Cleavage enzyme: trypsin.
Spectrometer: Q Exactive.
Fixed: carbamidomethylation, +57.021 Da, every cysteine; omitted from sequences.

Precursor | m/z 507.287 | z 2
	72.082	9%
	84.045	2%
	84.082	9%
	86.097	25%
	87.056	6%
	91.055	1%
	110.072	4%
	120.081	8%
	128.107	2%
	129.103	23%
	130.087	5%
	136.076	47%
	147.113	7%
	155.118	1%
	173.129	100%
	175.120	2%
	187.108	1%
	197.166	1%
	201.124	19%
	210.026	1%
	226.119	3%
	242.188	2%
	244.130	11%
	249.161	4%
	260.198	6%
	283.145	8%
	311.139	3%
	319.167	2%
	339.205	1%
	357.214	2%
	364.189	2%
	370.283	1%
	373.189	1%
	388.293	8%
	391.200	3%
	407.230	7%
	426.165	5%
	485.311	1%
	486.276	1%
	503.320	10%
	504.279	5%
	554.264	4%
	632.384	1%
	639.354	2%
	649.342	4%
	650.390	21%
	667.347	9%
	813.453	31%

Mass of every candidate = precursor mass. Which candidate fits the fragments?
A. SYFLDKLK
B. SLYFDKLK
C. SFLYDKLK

SLYFDKLK, listed as B. Looking at matched b and y ions, we get 4 for A, 9 for B and 4 for C.

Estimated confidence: almost certain
Matched peaks: 173.13 [a_2]; 136.08 [imm. Y]; 813.45 [y_6]; 86.10 [imm. L/I]; 129.10 [y_1-H2O]; 650.39 [y_5]; 201.12 [b_2]; 244.13 [internal DK]; 503.32 [y_4]; 84.08 [imm. K-NH3]; 283.15 [internal YF-CO]; 388.29 [y_3]; 120.08 [imm. F]; 407.23 [y_6(2+)]; 147.11 [y_1]; 260.20 [y_2]; 426.17 [internal YFD]; 130.09 [y_1-NH3]; 554.26 [internal YFDK]; 311.14 [internal YF]; 391.20 [internal FDK]; 357.21 [internal DKL]; 364.19 [b_3]; 242.19 [y_2-H2O]; 370.28 [y_3-H2O]; 485.31 [y_4-H2O]; 632.38 [y_5-H2O]